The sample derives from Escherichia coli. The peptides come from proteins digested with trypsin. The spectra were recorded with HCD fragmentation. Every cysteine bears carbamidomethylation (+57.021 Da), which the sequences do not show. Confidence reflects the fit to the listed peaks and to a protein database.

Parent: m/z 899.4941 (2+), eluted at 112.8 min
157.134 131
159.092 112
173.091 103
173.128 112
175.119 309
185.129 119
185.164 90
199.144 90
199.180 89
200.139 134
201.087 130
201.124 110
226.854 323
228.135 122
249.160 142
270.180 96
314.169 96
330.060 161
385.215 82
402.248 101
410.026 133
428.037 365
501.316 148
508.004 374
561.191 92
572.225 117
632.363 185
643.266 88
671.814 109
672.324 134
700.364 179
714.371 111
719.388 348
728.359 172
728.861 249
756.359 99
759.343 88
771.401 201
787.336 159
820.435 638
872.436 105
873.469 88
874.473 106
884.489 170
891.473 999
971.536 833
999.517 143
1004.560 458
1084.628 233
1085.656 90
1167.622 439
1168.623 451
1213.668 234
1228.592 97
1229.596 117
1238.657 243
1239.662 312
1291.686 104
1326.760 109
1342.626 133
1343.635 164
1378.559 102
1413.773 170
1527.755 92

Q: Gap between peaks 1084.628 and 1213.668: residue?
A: That is a gap of 129.040, so it matches glutamate (E) (residue mass 129.043).

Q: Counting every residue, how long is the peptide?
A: 17 residues long.

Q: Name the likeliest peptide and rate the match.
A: EALASLELPEGMGLIVR - firm, 98%

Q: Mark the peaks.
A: a2+ = 173.091, y1+ = 175.119, b2+ = 201.087, b3+ = 314.169, b4+ = 385.215, b7+ = 714.371, y8+ = 874.473, y9+ = 971.536, y10+ = 1084.628, y11+ = 1213.668, y12+ = 1326.760, y13+ = 1413.773

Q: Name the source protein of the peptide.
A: Ribonuclease E (rne, P21513), residues 153 to 169.

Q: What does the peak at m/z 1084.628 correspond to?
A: m/z 1084.628 is y10+: the last 10 residues (LPEGMGLIVR), charge 1+.

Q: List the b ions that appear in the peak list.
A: b2, b3, b4 and b7.

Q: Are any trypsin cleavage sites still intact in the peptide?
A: Count: 0.